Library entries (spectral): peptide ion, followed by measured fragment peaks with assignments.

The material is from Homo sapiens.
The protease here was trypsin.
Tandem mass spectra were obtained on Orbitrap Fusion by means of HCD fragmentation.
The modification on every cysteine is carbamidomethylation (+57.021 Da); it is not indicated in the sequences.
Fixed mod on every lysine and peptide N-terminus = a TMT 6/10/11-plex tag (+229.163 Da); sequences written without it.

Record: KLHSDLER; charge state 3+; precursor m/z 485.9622
mz: 102.055, int: 26 = Imm-E / mz: 110.071, int: 110 = Imm-H / mz: 112.087, int: 48 = Imm-R-NH3 / mz: 115.087, int: 24 / mz: 116.071, int: 33 / mz: 156.123, int: 50 / mz: 157.133, int: 47 / mz: 158.092, int: 64 = y1-NH3
mz: 159.133, int: 27 / mz: 173.456, int: 52 / mz: 175.119, int: 487 = y1 / mz: 230.170, int: 137 = whole tag / mz: 248.181, int: 84 / mz: 269.124, int: 28 / mz: 280.220, int: 108 / mz: 287.134, int: 24 = y2-NH3
mz: 294.217, int: 122 = b1^2+ / mz: 336.762, int: 93 / mz: 347.215, int: 101 / mz: 350.760, int: 90 = b2^2+ / mz: 376.276, int: 27 / mz: 378.685, int: 31 = y6^2+ / mz: 405.291, int: 112 / mz: 417.246, int: 426 = y3
mz: 419.289, int: 172 = b3^2+ / mz: 433.919, int: 26 / mz: 453.776, int: 155 / mz: 462.808, int: 38 = b4^2+ / mz: 470.962, int: 29 / mz: 475.957, int: 28 / mz: 479.959, int: 77 = parent-H2O^3+ / mz: 484.327, int: 48
mz: 511.311, int: 26 = b5-H2O^2+ / mz: 519.818, int: 74 / mz: 520.319, int: 962 = b5^2+ / mz: 532.273, int: 43 = y4 / mz: 562.862, int: 48 / mz: 576.862, int: 201 = b6^2+ / mz: 587.429, int: 52 = b1 / mz: 604.833, int: 55
mz: 613.857, int: 86 / mz: 619.306, int: 196 = y5 / mz: 627.385, int: 107 / mz: 640.873, int: 72 / mz: 641.382, int: 410 = b7^2+ / mz: 642.372, int: 121 / mz: 649.376, int: 329 / mz: 649.875, int: 705
mz: 650.378, int: 943 / mz: 650.880, int: 999 / mz: 664.375, int: 24 / mz: 664.878, int: 41 / mz: 756.365, int: 142 = y6 / mz: 869.449, int: 122 = y7 / mz: 881.507, int: 30 / mz: 882.507, int: 50
mz: 883.506, int: 61 / mz: 1124.624, int: 23 / mz: 1125.632, int: 35 / mz: 1139.618, int: 30 / mz: 1141.616, int: 51 / mz: 1143.621, int: 48 / mz: 1145.638, int: 70 / mz: 1147.631, int: 33
Estimated confidence: 99%